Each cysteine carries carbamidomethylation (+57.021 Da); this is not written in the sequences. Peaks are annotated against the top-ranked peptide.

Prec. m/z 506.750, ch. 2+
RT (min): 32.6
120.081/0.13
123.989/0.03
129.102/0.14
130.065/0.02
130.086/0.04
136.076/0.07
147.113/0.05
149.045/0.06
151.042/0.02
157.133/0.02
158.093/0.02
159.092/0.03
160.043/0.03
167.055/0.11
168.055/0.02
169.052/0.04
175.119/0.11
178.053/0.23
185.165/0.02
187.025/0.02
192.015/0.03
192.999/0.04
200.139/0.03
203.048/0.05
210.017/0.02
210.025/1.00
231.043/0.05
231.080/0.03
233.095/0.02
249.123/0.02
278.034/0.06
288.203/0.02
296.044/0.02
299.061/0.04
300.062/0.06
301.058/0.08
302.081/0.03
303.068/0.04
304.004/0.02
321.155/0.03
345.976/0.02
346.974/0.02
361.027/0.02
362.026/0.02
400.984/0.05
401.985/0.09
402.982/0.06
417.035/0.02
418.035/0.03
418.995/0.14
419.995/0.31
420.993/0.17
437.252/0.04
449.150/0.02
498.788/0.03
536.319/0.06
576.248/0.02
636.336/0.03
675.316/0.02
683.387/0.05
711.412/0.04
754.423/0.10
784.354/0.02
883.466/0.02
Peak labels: 120.081 is imm. F | 136.076 is imm. Y | 158.093 is y1-NH3 | 175.119 is y1 | 231.080 is a2 | 321.155 is y2-NH3 | 437.252 is y3 | 536.319 is y4 | 576.248 is b5 | 675.316 is b6 | 683.387 is y5 | 754.423 is y6
Rank 1: M[+15.9949]E[-18.0106]AFVVYR (75%)

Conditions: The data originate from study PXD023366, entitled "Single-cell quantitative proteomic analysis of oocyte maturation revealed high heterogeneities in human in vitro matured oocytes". Source species: Homo sapiens. Experimental condition: material: oocyte (single cell); time: metaphase II; treatment: in vivo maturation. The proteins underwent trypsin digestion. Instrument: Q Exactive HF, HCD.